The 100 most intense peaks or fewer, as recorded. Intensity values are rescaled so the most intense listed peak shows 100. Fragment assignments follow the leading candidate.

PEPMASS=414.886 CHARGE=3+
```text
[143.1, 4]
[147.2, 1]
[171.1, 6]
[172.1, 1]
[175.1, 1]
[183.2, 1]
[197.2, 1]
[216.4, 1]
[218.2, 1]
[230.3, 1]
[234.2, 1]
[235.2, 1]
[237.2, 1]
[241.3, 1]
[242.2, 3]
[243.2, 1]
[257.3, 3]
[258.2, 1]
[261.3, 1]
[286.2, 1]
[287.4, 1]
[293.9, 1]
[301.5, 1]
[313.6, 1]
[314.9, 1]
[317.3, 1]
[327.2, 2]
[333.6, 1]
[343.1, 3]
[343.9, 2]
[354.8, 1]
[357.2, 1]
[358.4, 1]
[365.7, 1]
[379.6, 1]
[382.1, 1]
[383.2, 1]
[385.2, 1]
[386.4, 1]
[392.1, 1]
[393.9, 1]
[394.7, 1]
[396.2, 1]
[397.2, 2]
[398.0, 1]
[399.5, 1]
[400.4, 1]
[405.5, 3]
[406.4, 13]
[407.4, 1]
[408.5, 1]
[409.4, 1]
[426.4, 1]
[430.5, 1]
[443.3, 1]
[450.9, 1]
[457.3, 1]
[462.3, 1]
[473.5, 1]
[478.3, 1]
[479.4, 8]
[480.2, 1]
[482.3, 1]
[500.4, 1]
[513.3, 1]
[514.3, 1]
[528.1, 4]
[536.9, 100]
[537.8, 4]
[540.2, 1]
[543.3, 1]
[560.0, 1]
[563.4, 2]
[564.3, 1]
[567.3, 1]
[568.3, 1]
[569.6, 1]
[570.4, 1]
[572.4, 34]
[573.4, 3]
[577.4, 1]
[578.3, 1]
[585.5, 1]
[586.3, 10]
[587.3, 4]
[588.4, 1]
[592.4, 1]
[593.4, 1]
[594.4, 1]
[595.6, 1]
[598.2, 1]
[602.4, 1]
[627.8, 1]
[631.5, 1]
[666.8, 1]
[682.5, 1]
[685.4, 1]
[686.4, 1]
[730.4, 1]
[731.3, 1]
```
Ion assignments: 479.4 (y9^2+) | 536.9 (y10^2+ +D) | 572.4 (y11^2+ +A) | 171.1 (b2 +VA) | 343.1 (b4 +DG) | 528.1 (b6 +NA) | 143.1 (a2)
Best hit: VADGNASDPLKR, almost certain, 99%
Mods: none
Share of listed intensity explained: 64%
Bonds covered: 5 of 11
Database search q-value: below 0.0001

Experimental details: Species listed for the study: Bathymodiolus thermophilus and Bathymodiolus azoricus. Conditions of this sample: material: gill tissue. Enzyme: trypsin. Fragments were measured at unit resolution, so match them within 0.5 m/z.